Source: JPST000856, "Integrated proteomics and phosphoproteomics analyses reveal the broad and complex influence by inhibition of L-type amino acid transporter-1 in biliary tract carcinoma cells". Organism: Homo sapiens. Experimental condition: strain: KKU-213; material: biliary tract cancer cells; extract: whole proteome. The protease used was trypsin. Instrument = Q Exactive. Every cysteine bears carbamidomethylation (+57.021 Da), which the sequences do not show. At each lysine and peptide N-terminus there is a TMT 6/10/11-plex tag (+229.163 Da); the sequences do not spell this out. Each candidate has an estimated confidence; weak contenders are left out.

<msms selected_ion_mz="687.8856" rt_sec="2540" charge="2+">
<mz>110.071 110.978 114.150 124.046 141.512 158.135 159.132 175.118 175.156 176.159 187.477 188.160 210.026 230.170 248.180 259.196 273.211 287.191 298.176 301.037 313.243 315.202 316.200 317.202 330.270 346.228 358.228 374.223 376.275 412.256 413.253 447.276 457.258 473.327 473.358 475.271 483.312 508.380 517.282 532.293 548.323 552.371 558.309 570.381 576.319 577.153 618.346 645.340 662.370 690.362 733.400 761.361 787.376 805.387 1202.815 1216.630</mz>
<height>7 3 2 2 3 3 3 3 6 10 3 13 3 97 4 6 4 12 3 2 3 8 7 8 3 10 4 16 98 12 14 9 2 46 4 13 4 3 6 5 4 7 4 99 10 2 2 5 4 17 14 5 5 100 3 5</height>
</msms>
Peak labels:
| m/z | ion |
|---|---|
| 376.28 | y1 +K |
| 473.33 | y2 +P |
| 570.38 | y3 +P |
| 287.19 | b1 +G |
| 374.22 | b2 +S |
| 475.27 | b3 +T |
| 576.32 | b4 +T |
| 690.36 | b5 +N |
| 805.39 | b6 +D |
| 552.37 | y3-H2O |
| 457.26 | b3-H2O |
| 558.31 | b4-H2O |
| 787.38 | b6-H2O |
| 259.20 | a1 |
| 346.23 | a2 |
| 447.28 | a3 |
| 548.32 | a4 |
| 662.37 | a5 |
| 230.17 | intact tag |
Top hit: GSTTNDPPK [high, 99%]
Error: +0.7 ppm | Cleavages seen: 8 of 8 | Source protein: Ribosomal RNA-processing protein 8 (RRP8, O43159) | Species: Homo sapiens